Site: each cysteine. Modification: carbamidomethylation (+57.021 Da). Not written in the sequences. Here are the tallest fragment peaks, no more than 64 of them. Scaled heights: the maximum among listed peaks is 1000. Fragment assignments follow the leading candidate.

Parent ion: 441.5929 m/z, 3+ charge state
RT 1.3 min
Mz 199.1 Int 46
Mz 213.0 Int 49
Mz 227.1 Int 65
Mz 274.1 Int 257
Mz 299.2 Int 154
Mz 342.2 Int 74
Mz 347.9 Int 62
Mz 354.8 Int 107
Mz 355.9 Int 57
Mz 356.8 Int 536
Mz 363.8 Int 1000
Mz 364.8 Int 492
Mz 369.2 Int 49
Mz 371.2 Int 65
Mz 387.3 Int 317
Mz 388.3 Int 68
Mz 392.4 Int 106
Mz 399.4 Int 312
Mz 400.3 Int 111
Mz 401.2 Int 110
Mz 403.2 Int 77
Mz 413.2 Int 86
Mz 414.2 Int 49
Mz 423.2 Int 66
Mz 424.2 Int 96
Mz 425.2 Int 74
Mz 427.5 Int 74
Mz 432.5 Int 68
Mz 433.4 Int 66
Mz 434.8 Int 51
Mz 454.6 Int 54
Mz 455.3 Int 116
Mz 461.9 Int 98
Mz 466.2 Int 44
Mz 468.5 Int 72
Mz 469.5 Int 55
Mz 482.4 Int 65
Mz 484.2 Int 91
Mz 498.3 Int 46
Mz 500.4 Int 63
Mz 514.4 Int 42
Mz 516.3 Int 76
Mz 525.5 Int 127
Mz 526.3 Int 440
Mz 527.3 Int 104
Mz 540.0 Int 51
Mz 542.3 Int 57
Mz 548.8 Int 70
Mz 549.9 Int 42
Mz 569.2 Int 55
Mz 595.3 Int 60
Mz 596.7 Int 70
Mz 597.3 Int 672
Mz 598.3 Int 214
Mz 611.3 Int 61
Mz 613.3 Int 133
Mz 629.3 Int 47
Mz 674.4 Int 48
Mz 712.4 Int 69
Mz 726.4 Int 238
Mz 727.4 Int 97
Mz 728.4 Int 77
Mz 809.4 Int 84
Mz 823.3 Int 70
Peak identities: 274.1 -> y2; 403.2 -> y3; 629.3 -> y5; 726.4 -> y6; 363.8 -> y6^2+; 613.3 -> y11^2+; 199.1 -> b2; 369.2 -> b4; 597.3 -> b6; 299.2 -> b6^2+; 498.3 -> y4-H2O; 611.3 -> y5-H2O; 354.8 -> y6-H2O^2+; 525.5 -> b10^2+ or y9-H2O^2+; 598.3 -> b6 M+1; 727.4 -> y6 M+1
Best hit: PTGLLDPIIEVR, 90%
Mods: none
Formula: C60H103N15O18
Calculated mass: 1321.7606 Da
Intensity explained: 39%
Bonds covered: 7 of 11
Observed mass: 1321.757 Da
Order not shown by the fragments: G3-L4, L5-D6, V11-R12

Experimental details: Digestion was done with trypsin. The instrument was LTQ Orbitrap Velos. Fragment tolerance: 0.5 m/z.